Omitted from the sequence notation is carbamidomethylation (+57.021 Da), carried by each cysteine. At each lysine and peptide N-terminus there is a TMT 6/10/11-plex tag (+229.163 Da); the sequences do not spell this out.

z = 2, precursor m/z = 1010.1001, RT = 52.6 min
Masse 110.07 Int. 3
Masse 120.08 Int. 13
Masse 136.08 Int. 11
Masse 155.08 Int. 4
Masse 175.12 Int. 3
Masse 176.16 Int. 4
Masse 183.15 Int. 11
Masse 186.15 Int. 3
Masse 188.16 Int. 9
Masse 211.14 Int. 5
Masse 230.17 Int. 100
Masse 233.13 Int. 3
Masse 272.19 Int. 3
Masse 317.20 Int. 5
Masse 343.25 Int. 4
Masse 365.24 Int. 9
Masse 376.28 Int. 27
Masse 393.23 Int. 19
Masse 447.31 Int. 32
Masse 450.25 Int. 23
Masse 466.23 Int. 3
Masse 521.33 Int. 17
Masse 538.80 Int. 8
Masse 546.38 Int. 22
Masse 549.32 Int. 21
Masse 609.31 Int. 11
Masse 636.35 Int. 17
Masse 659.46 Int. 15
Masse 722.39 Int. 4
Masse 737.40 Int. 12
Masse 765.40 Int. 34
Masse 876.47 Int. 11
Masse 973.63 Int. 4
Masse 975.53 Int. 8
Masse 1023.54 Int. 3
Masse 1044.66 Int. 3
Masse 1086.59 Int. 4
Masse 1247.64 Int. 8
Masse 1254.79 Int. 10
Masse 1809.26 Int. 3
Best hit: YGVSEPLASNIIVAK [99%]
Formula: C87[13C]8H157N19[15N]2O26; Backbone bonds with an ion: 12 of 14; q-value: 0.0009; Protein: Titin (Ttn, A2ASS6); Protein positions: 29526-29540; Protein's organism: Mus musculus; Observed mass: 2018.186 Da; Residues the ladder does not order: P6-L7, S9-N10
Marked peaks: imm. Y = 136.08, int PL-CO = 183.15, int PL = 211.14, cleaved tag = 230.17, a1 = 365.24, y1 = 376.28, b1 = 393.23, y2 = 447.31, b2 = 450.25, a3 = 521.33, y3 = 546.38, b3 = 549.32, b4 = 636.35, y4 = 659.46, a5 = 737.40, b5 = 765.40, y7 = 973.63, b7 = 975.53, y8 = 1044.66, b10 = 1247.64, y10 = 1254.79

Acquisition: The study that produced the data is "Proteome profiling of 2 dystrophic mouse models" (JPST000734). Species: Mus musculus. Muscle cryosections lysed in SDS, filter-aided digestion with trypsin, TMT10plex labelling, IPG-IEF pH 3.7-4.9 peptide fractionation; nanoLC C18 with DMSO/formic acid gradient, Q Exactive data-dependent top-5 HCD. Recorded for this sample: strain: C57BL/6 background; material: tibialis anterior muscle; health: mixed: healthy and Duchenne muscular dystrophy models; multiplexed genotypes: wild type, mdx, mdx52 (3 mice each); fraction: IEF fraction 72. For digestion, trypsin was used. Acquisition: HCD on Q Exactive.